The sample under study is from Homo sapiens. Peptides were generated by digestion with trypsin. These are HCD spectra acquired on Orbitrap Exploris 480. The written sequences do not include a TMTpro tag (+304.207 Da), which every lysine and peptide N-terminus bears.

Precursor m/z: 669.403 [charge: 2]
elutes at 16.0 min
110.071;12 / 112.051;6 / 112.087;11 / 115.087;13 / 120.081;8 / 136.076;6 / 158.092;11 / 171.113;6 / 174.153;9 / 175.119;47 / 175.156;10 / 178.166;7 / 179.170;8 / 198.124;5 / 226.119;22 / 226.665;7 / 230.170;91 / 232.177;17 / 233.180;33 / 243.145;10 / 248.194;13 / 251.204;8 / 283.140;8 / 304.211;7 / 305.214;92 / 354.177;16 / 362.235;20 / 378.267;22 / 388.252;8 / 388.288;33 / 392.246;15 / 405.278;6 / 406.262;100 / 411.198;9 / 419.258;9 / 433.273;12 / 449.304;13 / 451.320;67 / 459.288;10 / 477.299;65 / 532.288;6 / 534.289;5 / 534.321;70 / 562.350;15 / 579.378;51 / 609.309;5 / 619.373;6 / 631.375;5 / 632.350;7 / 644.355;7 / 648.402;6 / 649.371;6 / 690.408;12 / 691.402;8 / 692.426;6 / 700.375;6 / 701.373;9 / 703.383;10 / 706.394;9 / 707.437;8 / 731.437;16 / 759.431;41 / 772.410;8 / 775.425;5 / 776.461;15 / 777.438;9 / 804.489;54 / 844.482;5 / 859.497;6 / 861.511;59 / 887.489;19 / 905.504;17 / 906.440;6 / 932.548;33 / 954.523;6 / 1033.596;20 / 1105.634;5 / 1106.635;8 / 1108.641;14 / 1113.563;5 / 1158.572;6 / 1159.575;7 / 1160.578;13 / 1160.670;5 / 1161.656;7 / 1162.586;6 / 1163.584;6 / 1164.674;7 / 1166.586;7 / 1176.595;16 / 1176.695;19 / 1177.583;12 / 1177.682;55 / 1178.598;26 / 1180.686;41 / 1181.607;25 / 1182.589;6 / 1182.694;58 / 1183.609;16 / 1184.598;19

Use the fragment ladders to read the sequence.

Precursor: m/z 669.403; charge: 2+; neutral mass: 1336.791 Da.

y fragments, read from the C-terminus, starting with one water and one proton (19.018):
y1 451.320: +432.302 = K(+304.21)
y2 579.378: +128.058 = Q
y3 707.437: +128.059 = Q
y4 804.489: +97.052 = P
y5 861.511: +57.022 = G
y6 932.548: +71.037 = A
Gap between the last y ion and the whole peptide (MH+): 405.25 = T with the terminal +304.21

Series: b; read from: N-terminus; start: a proton (1.007):
b1 406.262: +405.255 = T with the terminal +304.21
b2 477.299: +71.037 = A
b3 534.321: +57.022 = G
b4 631.375: +97.054 = P
b5 759.431: +128.056 = Q
b6 887.489: +128.058 = Q
Interval from the last b ion to the full peptide (MH+ less H2O): 432.30 = K(+304.21)

Match = TAGPQQK, mass (calc.) = 1336.796 Da.

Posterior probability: 0.99
Peak labels: internal AGP 226.119 | internal GPQ 283.140 | intact tag 305.214 | internal PQQ 354.177 | a1 378.267 | b1 406.262 | internal GPQQ 411.198 | a2 449.304 | y1 451.320 | b2-H2O 459.288 | b2 477.299 | b3 534.321 | y2-NH3 562.350 | y2 579.378 | b4 631.375 | y3-NH3 690.408 | y3 707.437 | a5 731.437 | b5 759.431 | y4 804.489 | y5-NH3 844.482 | a6 859.497 | y5 861.511 | b6 887.489 | y6 932.548